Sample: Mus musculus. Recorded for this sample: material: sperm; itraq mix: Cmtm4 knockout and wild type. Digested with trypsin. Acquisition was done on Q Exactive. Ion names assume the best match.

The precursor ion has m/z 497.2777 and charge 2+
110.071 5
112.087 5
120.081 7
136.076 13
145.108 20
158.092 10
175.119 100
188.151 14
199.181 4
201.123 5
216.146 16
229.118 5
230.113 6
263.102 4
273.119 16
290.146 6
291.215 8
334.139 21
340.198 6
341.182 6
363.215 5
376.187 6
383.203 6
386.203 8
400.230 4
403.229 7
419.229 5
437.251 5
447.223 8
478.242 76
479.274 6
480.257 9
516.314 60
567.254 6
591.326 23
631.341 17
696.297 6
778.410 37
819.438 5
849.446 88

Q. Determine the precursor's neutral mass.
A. Evaluating 2 × (m/z − 1.00728) gives 992.541 Da.

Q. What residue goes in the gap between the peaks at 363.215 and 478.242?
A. Difference 115.027, in line with aspartate (D) (residue mass 115.027).

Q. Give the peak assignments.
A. 175.119 -> y1 +R | 290.146 -> y2 +D | 403.229 -> y3 +I | 516.314 -> y4 +I | 631.341 -> y5 +D | 778.410 -> y6 +F | 216.146 -> b1 +[iTRAQ4plex]-A | 363.215 -> b2 +F | 478.242 -> b3 +D | 591.326 -> b4 +I | 819.438 -> b6 +ID | 158.092 -> y1-NH3 | 273.119 -> y2-NH3 | 386.203 -> y3-NH3 | 188.151 -> a1 | 201.123 -> internal-DI-CO | 229.118 -> internal-DI | 263.102 -> internal-FD | 376.187 -> internal-FDI | 112.087 -> imm. R-NH3 | 120.081 -> imm. F | 145.108 -> tag ion

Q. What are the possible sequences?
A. [iTRAQ4plex]-AFDIIDR
P(correct): 99%
Alternative assignments: none in contention

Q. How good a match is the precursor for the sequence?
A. Calc. m/z 497.2779, error -0.4 ppm.

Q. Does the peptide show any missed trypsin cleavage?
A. Zero.

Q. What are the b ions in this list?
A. b1, b2, b3, b4 and b6.

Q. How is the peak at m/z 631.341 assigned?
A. The identity of the m/z 631.341 peak is y5: the last 5 residues (DIIDR), charge 1+.